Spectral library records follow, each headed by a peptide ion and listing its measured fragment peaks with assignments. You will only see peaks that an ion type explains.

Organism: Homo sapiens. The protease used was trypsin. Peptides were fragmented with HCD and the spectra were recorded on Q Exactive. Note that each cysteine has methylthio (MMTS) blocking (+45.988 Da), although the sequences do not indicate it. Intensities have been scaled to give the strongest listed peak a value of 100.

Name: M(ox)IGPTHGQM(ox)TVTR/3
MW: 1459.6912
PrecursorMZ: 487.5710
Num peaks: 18
101.071 53 Imm-Q
110.072 44 Imm-H
175.119 37 y1
197.129 10 b2-CH4SO
233.132 100 a2
261.128 17 b2
375.231 11 y3
441.234 12 y8-CH4SO++
466.238 31 prec-CH4SO+++
473.234 22 y8++
476.286 13 y4
559.320 10 y5-CH4SO
568.794 42 y11-CH4SO++
572.280 19 y10++
600.793 76 y11++
657.336 9 y12++
744.404 14 y7-CH4SO
808.403 18 y7
ID confidence: 0.99

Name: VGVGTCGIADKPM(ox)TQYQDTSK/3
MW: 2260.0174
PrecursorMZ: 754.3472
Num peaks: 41
157.097 74 b2
159.076 14 int(GT)
159.091 15 y3-H2O++
214.118 20 int(GVG)
234.145 31 y2
244.129 17 int(DK)
256.165 18 b3
313.186 13 b4
315.166 27 int(ADK)
320.108 13 int(CGI)
335.192 49 y3
365.094 13 int(GTCG)
396.224 22 b5-H2O
450.221 16 y4
578.276 18 y5
607.772 27 y10++
671.821 21 y11++
672.318 22 y11++ M+1
715.322 24 b8-H2O
729.328 19 y12++
732.849 15 y13-CH4SO++
733.344 15 b8
741.339 24 y6
748.341 22 prec-H2O+++
764.851 78 y13++
817.901 18 y15-CH4SO++
821.393 27 y14++
833.379 34 b16-H2O++
849.904 75 y15++
892.403 31 y16-CH4SO++
924.402 66 y16++
970.444 19 y8
971.440 48 y18-CH4SO++
974.918 31 y17++
994.434 30 y18-H2O++
1003.436 100 y18++
1049.478 14 y20-CH4SO++
1081.480 23 y20++
1150.540 58 y10-CH4SO
1214.536 81 y10
1528.689 13 y13
ID confidence: 0.99

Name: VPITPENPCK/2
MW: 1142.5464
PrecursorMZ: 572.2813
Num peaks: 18
84.045 10 Imm-E-H2O
84.081 13 Imm-K-NH3
86.097 100 Imm-L/I
87.056 6 Imm-N
102.055 5 Imm-E
129.103 26 y1-H2O
130.087 8 y1-NH3
147.113 22 y1
169.134 15 a2
197.129 19 b2
312.191 13 int(PIT)
393.162 11 y3
513.740 11 y9-H2O++
522.746 21 y9++
733.300 29 y6
834.348 30 y7
947.431 13 y8
1044.488 5 y9
ID confidence: 0.99

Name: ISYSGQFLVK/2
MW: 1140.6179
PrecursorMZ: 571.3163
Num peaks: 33
84.045 3 Imm-Q-NH3
84.082 6 Imm-K-NH3
86.097 100 Imm-L/I
101.072 2 Imm-Q
120.081 7 Imm-F
129.103 10 y1-H2O
130.087 4 y1-NH3
136.076 41 Imm-Y
147.113 9 y1
173.129 23 a2
183.113 2 b2-H2O
201.124 19 b2
223.108 10 int(SY-CO)
233.165 3 int(FL-CO)
246.181 5 y2
251.103 5 int(SY)
261.159 2 int(FL)
273.119 2 int(SGQ)
333.156 2 int(GQF)
346.177 3 b3-H2O
359.266 3 y3
360.226 1 int(FLV)
420.190 2 int(SGQF)
446.240 1 int(GQFL)
471.258 1 y8++
506.335 3 y4
691.414 9 y6
765.355 1 b7-H2O
778.446 18 y7
783.366 1 b7
941.510 18 y8
1010.534 2 y9-H2O
1028.542 20 y9
ID confidence: 0.99